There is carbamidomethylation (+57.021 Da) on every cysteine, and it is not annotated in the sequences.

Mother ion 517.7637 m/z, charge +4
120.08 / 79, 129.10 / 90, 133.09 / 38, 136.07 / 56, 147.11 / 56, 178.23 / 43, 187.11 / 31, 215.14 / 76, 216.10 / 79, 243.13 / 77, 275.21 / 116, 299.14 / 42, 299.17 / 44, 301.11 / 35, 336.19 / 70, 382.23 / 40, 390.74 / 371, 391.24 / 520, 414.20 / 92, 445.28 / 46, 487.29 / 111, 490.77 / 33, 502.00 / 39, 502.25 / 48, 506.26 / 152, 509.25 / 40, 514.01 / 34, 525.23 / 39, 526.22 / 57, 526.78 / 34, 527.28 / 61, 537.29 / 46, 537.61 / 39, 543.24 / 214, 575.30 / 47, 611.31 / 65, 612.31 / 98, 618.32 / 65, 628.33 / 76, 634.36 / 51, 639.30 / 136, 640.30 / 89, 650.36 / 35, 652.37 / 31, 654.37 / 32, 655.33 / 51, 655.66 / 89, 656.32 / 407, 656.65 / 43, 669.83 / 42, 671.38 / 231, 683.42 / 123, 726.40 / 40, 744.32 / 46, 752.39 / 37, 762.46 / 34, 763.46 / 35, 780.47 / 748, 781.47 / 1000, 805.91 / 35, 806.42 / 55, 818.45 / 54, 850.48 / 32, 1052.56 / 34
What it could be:
1) SQELCGNKVPHFPEIGQK | 90%
Modified residues: only the fixed ones | Molecular formula: C90H142N26O28S | Error: +2.4 ppm | Share of listed intensity explained: 14% | Bond coverage: 8 of 17 | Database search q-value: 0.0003 | Observed mass: 2067.026 Da | Order not fixed by the main ion series: S1-Q2, C5-V9, P10-H11, P13-E14, I15-Q17
Annotated peaks: {"y6+": 671.38, "y1-H2O+": 129.10, "immonium F": 120.08, "b2+": 216.10, "y6++": 336.19, "y16+++": 618.32, "y1+": 147.11, "y7+": 818.45, "y15+++": 575.30, "y4+": 445.28, "y14+++": 537.61, "y14++": 805.91, "y9++": 526.78, "y9+": 1052.56}

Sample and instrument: Enzyme used for proteolysis: trypsin. MS2 spectra: HCD, acquired on Orbitrap Fusion Lumos.